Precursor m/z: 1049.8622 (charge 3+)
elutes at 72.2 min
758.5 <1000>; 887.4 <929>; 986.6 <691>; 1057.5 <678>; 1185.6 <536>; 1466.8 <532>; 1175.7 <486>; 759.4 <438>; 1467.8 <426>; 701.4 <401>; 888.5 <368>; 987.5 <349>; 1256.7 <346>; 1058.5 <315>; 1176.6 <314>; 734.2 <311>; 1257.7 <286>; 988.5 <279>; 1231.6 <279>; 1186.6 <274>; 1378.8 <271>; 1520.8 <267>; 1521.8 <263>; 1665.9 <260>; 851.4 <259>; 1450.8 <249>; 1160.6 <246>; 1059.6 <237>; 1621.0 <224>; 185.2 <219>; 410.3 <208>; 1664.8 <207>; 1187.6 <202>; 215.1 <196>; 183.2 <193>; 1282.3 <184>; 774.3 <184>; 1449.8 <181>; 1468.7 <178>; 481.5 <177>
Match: LVN[+0.9840]SVAGC[+57.0215]ADDALAGLVAC[+57.0215]NPNLQLLQGHR [toss-up] / LVNSVAGC[+57.0215]ADDALAGLVAC[+57.0215]N[+0.9840]PNLQLLQGHR [long shot] / LVNSVAGC[+57.0215]ADDALAGLVAC[+57.0215]NPN[+0.9840]LQLLQGHR [long shot]
Neutral mass: 3146.565 Da
Matched peaks, assuming the first:
ion	m/z
y10	1175.7
y10 13C	1176.6
y13	1520.8
y13 13C	1521.8
y7	851.4
a2 or y3^2	185.2
y24^2	1282.3
a8	774.3
y12	1449.8

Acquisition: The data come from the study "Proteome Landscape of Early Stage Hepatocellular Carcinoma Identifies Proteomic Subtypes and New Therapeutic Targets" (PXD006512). Sample source (organism): Homo sapiens. The protein sample was treated with trypsin for digestion. Run on Orbitrap Fusion, fragmented with HCD. Low-resolution MS/MS; allow 0.5 m/z on fragment masses.